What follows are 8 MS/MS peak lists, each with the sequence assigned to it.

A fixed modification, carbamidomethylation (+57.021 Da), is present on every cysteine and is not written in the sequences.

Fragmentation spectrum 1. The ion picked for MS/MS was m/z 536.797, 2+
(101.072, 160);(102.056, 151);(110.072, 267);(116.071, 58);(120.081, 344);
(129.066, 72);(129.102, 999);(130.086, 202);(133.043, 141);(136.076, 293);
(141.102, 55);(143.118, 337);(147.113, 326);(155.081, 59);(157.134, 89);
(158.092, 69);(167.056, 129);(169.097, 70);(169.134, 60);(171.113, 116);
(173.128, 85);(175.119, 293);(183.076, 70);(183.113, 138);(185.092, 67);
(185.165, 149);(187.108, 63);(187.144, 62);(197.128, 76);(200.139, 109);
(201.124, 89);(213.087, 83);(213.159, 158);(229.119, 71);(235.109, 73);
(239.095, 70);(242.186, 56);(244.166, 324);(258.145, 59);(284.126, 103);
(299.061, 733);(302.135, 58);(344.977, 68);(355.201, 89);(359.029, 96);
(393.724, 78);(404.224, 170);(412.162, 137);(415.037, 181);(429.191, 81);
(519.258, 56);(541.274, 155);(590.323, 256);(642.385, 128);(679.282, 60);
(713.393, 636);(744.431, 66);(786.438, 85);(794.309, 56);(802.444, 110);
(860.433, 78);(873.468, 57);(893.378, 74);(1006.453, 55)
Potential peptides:
1. LVM[Oxidation]PSSPLGR | 90%
PTMs: oxidation on M3
Monoisotopic mass: 1071.5747 Da
Matched intensity: 14%
Backbone bonds with an ion: 3 of 9
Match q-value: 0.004
Taxon: Trypanosoma brucei
Observed mass: 1071.579 Da
Fragment annotation:
(101.072, 160) "n/a";(102.056, 151) "n/a";(110.072, 267) "n/a";(116.071, 58) "n/a";(120.081, 344) "n/a";
(129.066, 72) "n/a";(129.102, 999) "n/a";(130.086, 202) "n/a";(133.043, 141) "n/a";(136.076, 293) "n/a";
(141.102, 55) "n/a";(143.118, 337) "n/a";(147.113, 326) "n/a";(155.081, 59) "n/a";(157.134, 89) "n/a";
(158.092, 69) "y1-NH3";(167.056, 129) "n/a";(169.097, 70) "n/a";(169.134, 60) "n/a";(171.113, 116) "n/a";
(173.128, 85) "n/a";(175.119, 293) "y1";(183.076, 70) "n/a";(183.113, 138) "n/a";(185.092, 67) "n/a";
(185.165, 149) "a2";(187.108, 63) "n/a";(187.144, 62) "n/a";(197.128, 76) "n/a";(200.139, 109) "n/a";
(201.124, 89) "n/a";(213.087, 83) "n/a";(213.159, 158) "b2";(229.119, 71) "n/a";(235.109, 73) "n/a";
(239.095, 70) "n/a";(242.186, 56) "n/a";(244.166, 324) "n/a";(258.145, 59) "n/a";(284.126, 103) "n/a";
(299.061, 733) "n/a";(302.135, 58) "n/a";(344.977, 68) "n/a";(355.201, 89) "n/a";(359.029, 96) "n/a";
(393.724, 78) "n/a";(404.224, 170) "n/a";(412.162, 137) "n/a";(415.037, 181) "n/a";(429.191, 81) "n/a";
(519.258, 56) "n/a";(541.274, 155) "n/a";(590.323, 256) "n/a";(642.385, 128) "n/a";(679.282, 60) "n/a";
(713.393, 636) "y7";(744.431, 66) "n/a";(786.438, 85) "n/a";(794.309, 56) "n/a";(802.444, 110) "n/a";
(860.433, 78) "y8";(873.468, 57) "n/a";(893.378, 74) "n/a";(1006.453, 55) "n/a"

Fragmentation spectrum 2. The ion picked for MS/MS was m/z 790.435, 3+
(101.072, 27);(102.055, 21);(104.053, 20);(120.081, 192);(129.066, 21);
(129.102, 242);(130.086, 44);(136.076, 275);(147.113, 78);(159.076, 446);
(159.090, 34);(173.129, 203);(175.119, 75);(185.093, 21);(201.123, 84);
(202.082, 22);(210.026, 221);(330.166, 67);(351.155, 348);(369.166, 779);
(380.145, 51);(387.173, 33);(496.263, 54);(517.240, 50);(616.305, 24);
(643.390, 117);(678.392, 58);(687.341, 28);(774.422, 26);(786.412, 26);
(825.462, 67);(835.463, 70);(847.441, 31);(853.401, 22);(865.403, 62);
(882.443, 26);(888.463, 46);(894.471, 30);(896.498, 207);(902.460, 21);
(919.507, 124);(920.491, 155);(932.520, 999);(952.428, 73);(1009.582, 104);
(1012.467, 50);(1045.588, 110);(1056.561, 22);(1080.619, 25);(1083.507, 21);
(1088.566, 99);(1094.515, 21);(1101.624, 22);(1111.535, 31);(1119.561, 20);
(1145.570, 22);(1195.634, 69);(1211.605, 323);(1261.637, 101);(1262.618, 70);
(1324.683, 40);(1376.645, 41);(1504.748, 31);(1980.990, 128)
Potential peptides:
1. KLGSGSFGSVYAGILPSGQFVAVK | 90%
PTMs: none
Monoisotopic mass: 2368.2791 Da
Matched intensity: 38%
Backbone bonds with an ion: 6 of 23
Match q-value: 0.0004
Taxon: Trypanosoma brucei
Observed mass: 2368.283 Da
Fragment annotation:
(101.072, 27) "imm. Q";(102.055, 21) "n/a";(104.053, 20) "n/a";(120.081, 192) "imm. F";(129.066, 21) "n/a";
(129.102, 242) "y1-H2O";(130.086, 44) "y1-NH3";(136.076, 275) "imm. Y";(147.113, 78) "y1";(159.076, 446) "n/a";
(159.090, 34) "n/a";(173.129, 203) "n/a";(175.119, 75) "n/a";(185.093, 21) "n/a";(201.123, 84) "n/a";
(202.082, 22) "internal-GSG";(210.026, 221) "n/a";(330.166, 67) "n/a";(351.155, 348) "n/a";(369.166, 779) "n/a";
(380.145, 51) "n/a";(387.173, 33) "n/a";(496.263, 54) "n/a";(517.240, 50) "internal-PSGQF";(616.305, 24) "internal-PSGQFV";
(643.390, 117) "n/a";(678.392, 58) "n/a";(687.341, 28) "n/a";(774.422, 26) "n/a";(786.412, 26) "n/a";
(825.462, 67) "n/a";(835.463, 70) "y8";(847.441, 31) "n/a";(853.401, 22) "n/a";(865.403, 62) "n/a";
(882.443, 26) "n/a";(888.463, 46) "n/a";(894.471, 30) "n/a";(896.498, 207) "n/a";(902.460, 21) "b10-H2O";
(919.507, 124) "n/a";(920.491, 155) "b10";(932.520, 999) "y9";(952.428, 73) "n/a";(1009.582, 104) "n/a";
(1012.467, 50) "n/a";(1045.588, 110) "y10";(1056.561, 22) "n/a";(1080.619, 25) "n/a";(1083.507, 21) "n/a";
(1088.566, 99) "n/a";(1094.515, 21) "n/a";(1101.624, 22) "n/a";(1111.535, 31) "n/a";(1119.561, 20) "n/a";
(1145.570, 22) "n/a";(1195.634, 69) "n/a";(1211.605, 323) "b13";(1261.637, 101) "n/a";(1262.618, 70) "n/a";
(1324.683, 40) "b14";(1376.645, 41) "n/a";(1504.748, 31) "n/a";(1980.990, 128) "n/a"

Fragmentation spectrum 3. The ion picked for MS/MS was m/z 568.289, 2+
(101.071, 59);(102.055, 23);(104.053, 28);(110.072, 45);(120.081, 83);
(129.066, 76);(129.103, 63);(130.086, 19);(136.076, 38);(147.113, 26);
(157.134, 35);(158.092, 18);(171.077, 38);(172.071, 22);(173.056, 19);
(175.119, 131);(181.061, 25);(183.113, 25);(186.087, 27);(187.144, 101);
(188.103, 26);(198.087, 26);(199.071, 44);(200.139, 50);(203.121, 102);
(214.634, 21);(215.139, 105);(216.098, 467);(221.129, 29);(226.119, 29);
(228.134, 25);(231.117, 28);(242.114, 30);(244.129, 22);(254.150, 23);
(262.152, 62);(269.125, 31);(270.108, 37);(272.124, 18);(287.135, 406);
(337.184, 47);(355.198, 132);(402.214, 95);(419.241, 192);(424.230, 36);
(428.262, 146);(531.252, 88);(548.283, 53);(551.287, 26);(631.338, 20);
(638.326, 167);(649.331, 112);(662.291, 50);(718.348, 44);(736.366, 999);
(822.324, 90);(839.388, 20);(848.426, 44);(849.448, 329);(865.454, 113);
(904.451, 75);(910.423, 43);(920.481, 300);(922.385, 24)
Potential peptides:
1. TNAISTEPFR | 99%
PTMs: none
Monoisotopic mass: 1134.5669 Da
Matched intensity: 62%
Backbone bonds with an ion: 7 of 9
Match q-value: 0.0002
Taxon: Trypanosoma brucei
Observed mass: 1134.563 Da
Fragment annotation:
(101.071, 59) "n/a";(102.055, 23) "imm. E";(104.053, 28) "n/a";(110.072, 45) "n/a";(120.081, 83) "imm. F";
(129.066, 76) "n/a";(129.103, 63) "n/a";(130.086, 19) "n/a";(136.076, 38) "n/a";(147.113, 26) "n/a";
(157.134, 35) "n/a";(158.092, 18) "y1-NH3";(171.077, 38) "n/a";(172.071, 22) "n/a";(173.056, 19) "n/a";
(175.119, 131) "y1";(181.061, 25) "n/a";(183.113, 25) "n/a";(186.087, 27) "internal-NA";(187.144, 101) "n/a";
(188.103, 26) "a2";(198.087, 26) "b2-H2O";(199.071, 44) "b2-NH3";(200.139, 50) "n/a";(203.121, 102) "n/a";
(214.634, 21) "n/a";(215.139, 105) "n/a";(216.098, 467) "b2";(221.129, 29) "n/a";(226.119, 29) "n/a";
(228.134, 25) "n/a";(231.117, 28) "n/a";(242.114, 30) "n/a";(244.129, 22) "n/a";(254.150, 23) "n/a";
(262.152, 62) "n/a";(269.125, 31) "b3-H2O";(270.108, 37) "b3-NH3";(272.124, 18) "n/a";(287.135, 406) "b3";
(337.184, 47) "n/a";(355.198, 132) "n/a";(402.214, 95) "y3-NH3";(419.241, 192) "y3";(424.230, 36) "n/a";
(428.262, 146) "n/a";(531.252, 88) "y4-NH3";(548.283, 53) "y4";(551.287, 26) "n/a";(631.338, 20) "n/a";
(638.326, 167) "n/a";(649.331, 112) "y5";(662.291, 50) "n/a";(718.348, 44) "y6-H2O";(736.366, 999) "y6";
(822.324, 90) "n/a";(839.388, 20) "n/a";(848.426, 44) "n/a";(849.448, 329) "y7";(865.454, 113) "n/a";
(904.451, 75) "n/a";(910.423, 43) "n/a";(920.481, 300) "y8";(922.385, 24) "n/a"

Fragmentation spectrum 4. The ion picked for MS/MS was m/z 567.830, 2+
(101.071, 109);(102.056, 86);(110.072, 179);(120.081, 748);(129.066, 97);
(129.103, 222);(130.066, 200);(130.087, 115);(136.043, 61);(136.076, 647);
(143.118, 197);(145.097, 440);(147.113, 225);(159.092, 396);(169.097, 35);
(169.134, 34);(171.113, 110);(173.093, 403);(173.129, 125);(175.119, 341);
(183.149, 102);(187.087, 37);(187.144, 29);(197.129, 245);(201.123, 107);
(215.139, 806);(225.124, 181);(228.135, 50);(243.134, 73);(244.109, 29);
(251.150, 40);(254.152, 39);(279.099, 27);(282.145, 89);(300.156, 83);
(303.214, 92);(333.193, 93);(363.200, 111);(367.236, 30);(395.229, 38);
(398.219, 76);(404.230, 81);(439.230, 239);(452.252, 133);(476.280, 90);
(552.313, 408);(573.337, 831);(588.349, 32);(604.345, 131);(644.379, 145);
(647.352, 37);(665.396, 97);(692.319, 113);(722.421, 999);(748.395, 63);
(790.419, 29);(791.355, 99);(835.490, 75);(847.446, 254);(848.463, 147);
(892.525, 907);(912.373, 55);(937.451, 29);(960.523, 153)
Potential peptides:
1. EIGLGLIYTR | 99%
PTMs: none
Monoisotopic mass: 1133.6445 Da
Matched intensity: 45%
Backbone bonds with an ion: 7 of 9
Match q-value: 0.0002
Taxon: Trypanosoma brucei
Observed mass: 1133.645 Da
Fragment annotation:
(101.071, 109) "n/a";(102.056, 86) "a1";(110.072, 179) "n/a";(120.081, 748) "n/a";(129.066, 97) "n/a";
(129.103, 222) "n/a";(130.066, 200) "n/a";(130.087, 115) "n/a";(136.043, 61) "n/a";(136.076, 647) "imm. Y";
(143.118, 197) "internal-IG-CO";(145.097, 440) "n/a";(147.113, 225) "n/a";(159.092, 396) "n/a";(169.097, 35) "n/a";
(169.134, 34) "n/a";(171.113, 110) "internal-IG";(173.093, 403) "n/a";(173.129, 125) "n/a";(175.119, 341) "y1";
(183.149, 102) "n/a";(187.087, 37) "n/a";(187.144, 29) "n/a";(197.129, 245) "n/a";(201.123, 107) "n/a";
(215.139, 806) "a2";(225.124, 181) "b2-H2O";(228.135, 50) "internal-GLG";(243.134, 73) "b2";(244.109, 29) "n/a";
(251.150, 40) "n/a";(254.152, 39) "n/a";(279.099, 27) "n/a";(282.145, 89) "b3-H2O";(300.156, 83) "b3";
(303.214, 92) "n/a";(333.193, 93) "n/a";(363.200, 111) "n/a";(367.236, 30) "n/a";(395.229, 38) "b4-H2O";
(398.219, 76) "n/a";(404.230, 81) "n/a";(439.230, 239) "y3";(452.252, 133) "b5-H2O";(476.280, 90) "n/a";
(552.313, 408) "y4";(573.337, 831) "n/a";(588.349, 32) "n/a";(604.345, 131) "n/a";(644.379, 145) "n/a";
(647.352, 37) "n/a";(665.396, 97) "y5";(692.319, 113) "n/a";(722.421, 999) "y6";(748.395, 63) "n/a";
(790.419, 29) "n/a";(791.355, 99) "n/a";(835.490, 75) "n/a";(847.446, 254) "n/a";(848.463, 147) "n/a";
(892.525, 907) "y8";(912.373, 55) "n/a";(937.451, 29) "n/a";(960.523, 153) "n/a"

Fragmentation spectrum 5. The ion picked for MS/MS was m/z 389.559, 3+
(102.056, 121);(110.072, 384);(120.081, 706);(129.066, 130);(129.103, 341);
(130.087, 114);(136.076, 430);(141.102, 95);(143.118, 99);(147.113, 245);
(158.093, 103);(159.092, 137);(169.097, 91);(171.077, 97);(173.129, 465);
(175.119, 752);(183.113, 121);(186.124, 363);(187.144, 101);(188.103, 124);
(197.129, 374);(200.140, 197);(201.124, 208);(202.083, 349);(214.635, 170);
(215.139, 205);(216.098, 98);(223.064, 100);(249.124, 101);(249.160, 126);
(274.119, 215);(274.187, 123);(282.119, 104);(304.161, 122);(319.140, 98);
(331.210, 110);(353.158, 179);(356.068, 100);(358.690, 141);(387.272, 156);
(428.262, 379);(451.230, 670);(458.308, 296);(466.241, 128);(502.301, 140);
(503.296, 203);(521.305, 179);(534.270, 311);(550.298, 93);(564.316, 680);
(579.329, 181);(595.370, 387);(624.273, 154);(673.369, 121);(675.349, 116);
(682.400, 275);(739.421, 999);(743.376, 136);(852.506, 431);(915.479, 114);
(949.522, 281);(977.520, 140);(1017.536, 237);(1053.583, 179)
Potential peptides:
1. LSNLGSHALVR | 99%
PTMs: none
Monoisotopic mass: 1165.6568 Da
Matched intensity: 36%
Backbone bonds with an ion: 10 of 10
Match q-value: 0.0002
Taxon: Trypanosoma brucei
Observed mass: 1165.655 Da
Fragment annotation:
(102.056, 121) "n/a";(110.072, 384) "imm. H";(120.081, 706) "n/a";(129.066, 130) "n/a";(129.103, 341) "n/a";
(130.087, 114) "n/a";(136.076, 430) "n/a";(141.102, 95) "n/a";(143.118, 99) "n/a";(147.113, 245) "n/a";
(158.093, 103) "y1-NH3";(159.092, 137) "n/a";(169.097, 91) "n/a";(171.077, 97) "n/a";(173.129, 465) "a2";
(175.119, 752) "y1";(183.113, 121) "b2-H2O";(186.124, 363) "n/a";(187.144, 101) "n/a";(188.103, 124) "n/a";
(197.129, 374) "n/a";(200.140, 197) "n/a";(201.124, 208) "b2";(202.083, 349) "n/a";(214.635, 170) "n/a";
(215.139, 205) "n/a";(216.098, 98) "n/a";(223.064, 100) "n/a";(249.124, 101) "n/a";(249.160, 126) "n/a";
(274.119, 215) "n/a";(274.187, 123) "y2";(282.119, 104) "internal-GSH";(304.161, 122) "n/a";(319.140, 98) "n/a";
(331.210, 110) "n/a";(353.158, 179) "internal-GSHA";(356.068, 100) "n/a";(358.690, 141) "n/a";(387.272, 156) "y3";
(428.262, 379) "n/a";(451.230, 670) "n/a";(458.308, 296) "y4";(466.241, 128) "n/a";(502.301, 140) "n/a";
(503.296, 203) "n/a";(521.305, 179) "n/a";(534.270, 311) "n/a";(550.298, 93) "n/a";(564.316, 680) "n/a";
(579.329, 181) "n/a";(595.370, 387) "y5";(624.273, 154) "n/a";(673.369, 121) "n/a";(675.349, 116) "n/a";
(682.400, 275) "y6";(739.421, 999) "y7";(743.376, 136) "n/a";(852.506, 431) "y8";(915.479, 114) "n/a";
(949.522, 281) "y9-NH3";(977.520, 140) "n/a";(1017.536, 237) "n/a";(1053.583, 179) "y10"

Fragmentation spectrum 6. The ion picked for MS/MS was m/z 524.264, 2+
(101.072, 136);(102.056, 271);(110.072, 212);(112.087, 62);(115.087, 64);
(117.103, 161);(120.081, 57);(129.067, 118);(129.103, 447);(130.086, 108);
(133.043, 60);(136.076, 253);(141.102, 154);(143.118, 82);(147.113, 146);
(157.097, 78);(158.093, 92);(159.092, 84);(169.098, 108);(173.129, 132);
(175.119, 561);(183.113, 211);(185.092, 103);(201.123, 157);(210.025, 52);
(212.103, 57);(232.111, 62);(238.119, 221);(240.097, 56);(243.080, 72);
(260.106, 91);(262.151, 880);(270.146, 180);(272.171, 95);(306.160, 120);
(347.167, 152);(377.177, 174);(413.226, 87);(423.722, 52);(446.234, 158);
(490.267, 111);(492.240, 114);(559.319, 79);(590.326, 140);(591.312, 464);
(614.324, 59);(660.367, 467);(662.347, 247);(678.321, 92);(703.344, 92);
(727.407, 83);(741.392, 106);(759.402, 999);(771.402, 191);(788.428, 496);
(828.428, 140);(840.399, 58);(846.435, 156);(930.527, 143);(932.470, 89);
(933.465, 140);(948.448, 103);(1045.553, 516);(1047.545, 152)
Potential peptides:
1. VCQTLVGDR | 99%
PTMs: only the fixed ones
Monoisotopic mass: 1046.5179 Da
Matched intensity: 23%
Backbone bonds with an ion: 7 of 8
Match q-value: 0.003
Taxon: Trypanosoma brucei
Observed mass: 1046.513 Da
Fragment annotation:
(101.072, 136) "imm. Q";(102.056, 271) "n/a";(110.072, 212) "n/a";(112.087, 62) "imm. R-NH3";(115.087, 64) "n/a";
(117.103, 161) "n/a";(120.081, 57) "n/a";(129.067, 118) "n/a";(129.103, 447) "n/a";(130.086, 108) "n/a";
(133.043, 60) "imm. C(cam)";(136.076, 253) "n/a";(141.102, 154) "n/a";(143.118, 82) "n/a";(147.113, 146) "n/a";
(157.097, 78) "n/a";(158.093, 92) "y1-NH3";(159.092, 84) "n/a";(169.098, 108) "n/a";(173.129, 132) "n/a";
(175.119, 561) "y1";(183.113, 211) "n/a";(185.092, 103) "n/a";(201.123, 157) "n/a";(210.025, 52) "n/a";
(212.103, 57) "n/a";(232.111, 62) "a2";(238.119, 221) "n/a";(240.097, 56) "n/a";(243.080, 72) "n/a";
(260.106, 91) "b2";(262.151, 880) "n/a";(270.146, 180) "n/a";(272.171, 95) "n/a";(306.160, 120) "n/a";
(347.167, 152) "y3";(377.177, 174) "n/a";(413.226, 87) "n/a";(423.722, 52) "n/a";(446.234, 158) "y4";
(490.267, 111) "n/a";(492.240, 114) "n/a";(559.319, 79) "y5";(590.326, 140) "n/a";(591.312, 464) "n/a";
(614.324, 59) "n/a";(660.367, 467) "y6";(662.347, 247) "n/a";(678.321, 92) "n/a";(703.344, 92) "n/a";
(727.407, 83) "n/a";(741.392, 106) "n/a";(759.402, 999) "n/a";(771.402, 191) "y7-NH3";(788.428, 496) "y7";
(828.428, 140) "n/a";(840.399, 58) "n/a";(846.435, 156) "n/a";(930.527, 143) "n/a";(932.470, 89) "n/a";
(933.465, 140) "n/a";(948.448, 103) "y8";(1045.553, 516) "n/a";(1047.545, 152) "n/a"

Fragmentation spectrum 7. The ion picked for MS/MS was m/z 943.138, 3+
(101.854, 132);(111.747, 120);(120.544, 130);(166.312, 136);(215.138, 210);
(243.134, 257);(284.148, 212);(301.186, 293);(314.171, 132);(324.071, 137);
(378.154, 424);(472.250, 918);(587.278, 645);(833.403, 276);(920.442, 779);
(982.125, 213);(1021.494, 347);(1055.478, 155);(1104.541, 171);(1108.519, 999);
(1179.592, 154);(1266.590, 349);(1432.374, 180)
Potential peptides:
1. LEASSSFLAPTASSVLSASTSFVDGGGPGK | 90%
PTMs: none
Monoisotopic mass: 2826.3923 Da
Matched intensity: 73%
Backbone bonds with an ion: 11 of 29
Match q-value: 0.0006
Taxon: Trypanosoma brucei
Observed mass: 2826.392 Da
Fragment annotation:
(101.854, 132) "n/a";(111.747, 120) "n/a";(120.544, 130) "n/a";(166.312, 136) "n/a";(215.138, 210) "a2";
(243.134, 257) "b2";(284.148, 212) "n/a";(301.186, 293) "y3";(314.171, 132) "b3";(324.071, 137) "n/a";
(378.154, 424) "n/a";(472.250, 918) "y6";(587.278, 645) "y7";(833.403, 276) "y9";(920.442, 779) "y10";
(982.125, 213) "n/a";(1021.494, 347) "y11";(1055.478, 155) "n/a";(1104.541, 171) "b11";(1108.519, 999) "y12";
(1179.592, 154) "n/a";(1266.590, 349) "y14";(1432.374, 180) "n/a"

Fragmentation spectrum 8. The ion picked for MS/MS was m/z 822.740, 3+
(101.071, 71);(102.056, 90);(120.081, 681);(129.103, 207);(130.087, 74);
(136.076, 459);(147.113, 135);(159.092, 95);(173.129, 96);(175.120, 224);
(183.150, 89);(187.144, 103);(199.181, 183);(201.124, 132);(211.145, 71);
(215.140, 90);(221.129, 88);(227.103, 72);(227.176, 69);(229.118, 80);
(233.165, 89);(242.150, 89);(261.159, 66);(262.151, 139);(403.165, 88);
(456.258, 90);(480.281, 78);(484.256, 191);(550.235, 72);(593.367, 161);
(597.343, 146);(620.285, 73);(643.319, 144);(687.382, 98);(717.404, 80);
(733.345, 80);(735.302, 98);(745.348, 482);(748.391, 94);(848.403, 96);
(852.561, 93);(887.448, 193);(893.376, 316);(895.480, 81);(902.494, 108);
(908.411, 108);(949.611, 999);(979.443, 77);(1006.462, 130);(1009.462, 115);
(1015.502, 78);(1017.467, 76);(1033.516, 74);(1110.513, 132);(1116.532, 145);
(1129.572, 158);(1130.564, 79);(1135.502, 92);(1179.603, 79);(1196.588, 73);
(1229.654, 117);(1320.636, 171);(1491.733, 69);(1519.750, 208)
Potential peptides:
1. PSWLIPSAM[Oxidation]FPLTTYPSEEQR | 90%
PTMs: oxidation on M9
Monoisotopic mass: 2465.1937 Da
Matched intensity: 34%
Backbone bonds with an ion: 8 of 20
Observed mass: 2465.198 Da
Fragment annotation:
(101.071, 71) "imm. Q";(102.056, 90) "imm. E";(120.081, 681) "imm. F";(129.103, 207) "n/a";(130.087, 74) "n/a";
(136.076, 459) "imm. Y";(147.113, 135) "n/a";(159.092, 95) "imm. W";(173.129, 96) "n/a";(175.120, 224) "y1";
(183.150, 89) "n/a";(187.144, 103) "n/a";(199.181, 183) "n/a";(201.124, 132) "n/a";(211.145, 71) "n/a";
(215.140, 90) "n/a";(221.129, 88) "n/a";(227.103, 72) "n/a";(227.176, 69) "n/a";(229.118, 80) "n/a";
(233.165, 89) "n/a";(242.150, 89) "n/a";(261.159, 66) "n/a";(262.151, 139) "n/a";(403.165, 88) "internal-PSAM[Oxidation]";
(456.258, 90) "a4";(480.281, 78) "n/a";(484.256, 191) "b4";(550.235, 72) "internal-PSAM[Oxidation]F";(593.367, 161) "n/a";
(597.343, 146) "b5";(620.285, 73) "n/a";(643.319, 144) "n/a";(687.382, 98) "n/a";(717.404, 80) "n/a";
(733.345, 80) "n/a";(735.302, 98) "n/a";(745.348, 482) "y6";(748.391, 94) "n/a";(848.403, 96) "n/a";
(852.561, 93) "n/a";(887.448, 193) "n/a";(893.376, 316) "n/a";(895.480, 81) "n/a";(902.494, 108) "n/a";
(908.411, 108) "y7";(949.611, 999) "n/a";(979.443, 77) "n/a";(1006.462, 130) "n/a";(1009.462, 115) "y8";
(1015.502, 78) "n/a";(1017.467, 76) "n/a";(1033.516, 74) "n/a";(1110.513, 132) "y9";(1116.532, 145) "n/a";
(1129.572, 158) "n/a";(1130.564, 79) "n/a";(1135.502, 92) "n/a";(1179.603, 79) "n/a";(1196.588, 73) "n/a";
(1229.654, 117) "n/a";(1320.636, 171) "y11";(1491.733, 69) "n/a";(1519.750, 208) "n/a"

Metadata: The specimen is from Trypanosoma brucei. Digestion enzyme: trypsin. Instrument: Q Exactive. Note that fragments of known charge are reported as if singly charged.